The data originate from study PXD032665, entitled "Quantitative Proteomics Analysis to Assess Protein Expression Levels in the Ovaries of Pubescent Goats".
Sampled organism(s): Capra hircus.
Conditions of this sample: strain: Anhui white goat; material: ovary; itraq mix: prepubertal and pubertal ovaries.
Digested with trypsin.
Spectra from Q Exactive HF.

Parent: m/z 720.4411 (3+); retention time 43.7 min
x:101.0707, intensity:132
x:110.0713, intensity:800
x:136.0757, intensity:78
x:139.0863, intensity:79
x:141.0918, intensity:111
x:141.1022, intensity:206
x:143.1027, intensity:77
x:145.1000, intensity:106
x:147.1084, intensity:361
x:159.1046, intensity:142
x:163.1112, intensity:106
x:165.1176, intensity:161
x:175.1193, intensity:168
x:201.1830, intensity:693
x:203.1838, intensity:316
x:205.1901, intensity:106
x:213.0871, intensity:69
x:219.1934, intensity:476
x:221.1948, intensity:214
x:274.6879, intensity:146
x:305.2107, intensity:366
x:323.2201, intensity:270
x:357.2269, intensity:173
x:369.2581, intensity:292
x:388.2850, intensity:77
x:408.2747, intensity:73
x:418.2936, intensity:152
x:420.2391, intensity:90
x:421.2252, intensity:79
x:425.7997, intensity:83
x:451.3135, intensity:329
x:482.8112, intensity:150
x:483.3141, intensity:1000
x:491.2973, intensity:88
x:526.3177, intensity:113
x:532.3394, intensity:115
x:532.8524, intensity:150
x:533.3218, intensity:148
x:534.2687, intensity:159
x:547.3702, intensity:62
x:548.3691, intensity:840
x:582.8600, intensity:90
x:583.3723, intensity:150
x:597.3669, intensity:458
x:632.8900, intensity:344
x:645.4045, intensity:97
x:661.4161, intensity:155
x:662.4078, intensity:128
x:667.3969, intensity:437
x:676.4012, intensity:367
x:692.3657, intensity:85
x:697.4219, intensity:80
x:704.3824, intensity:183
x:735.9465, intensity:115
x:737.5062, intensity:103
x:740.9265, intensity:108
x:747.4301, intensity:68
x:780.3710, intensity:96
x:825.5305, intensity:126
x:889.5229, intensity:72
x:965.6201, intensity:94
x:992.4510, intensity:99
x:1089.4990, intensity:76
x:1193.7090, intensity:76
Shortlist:
1) [iTRAQ8plex]-K[iTRAQ8plex]LDVEASFLPK[iTRAQ8plex] | 0.99
PTMs: an iTRAQ 8-plex tag on the N-terminus, an iTRAQ 8-plex tag on K1 and an iTRAQ 8-plex tag on K11; Bond coverage: 9 of 10; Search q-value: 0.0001; Order not fixed by the main ion series: F8-L9
Matched peaks:
mz,ion
274.6879,y2^2
305.2107,whole tag
369.2581,b1^2
425.7997,b2^2
451.3135,y1
483.3141,b3^2
532.8524,b4^2
548.3691,y2
597.3669,b5^2
632.8900,b6^2
667.3969,b7-H2O^2
676.4012,b7^2
737.5062,b1
740.9265,b8-H2O^2
965.6201,b3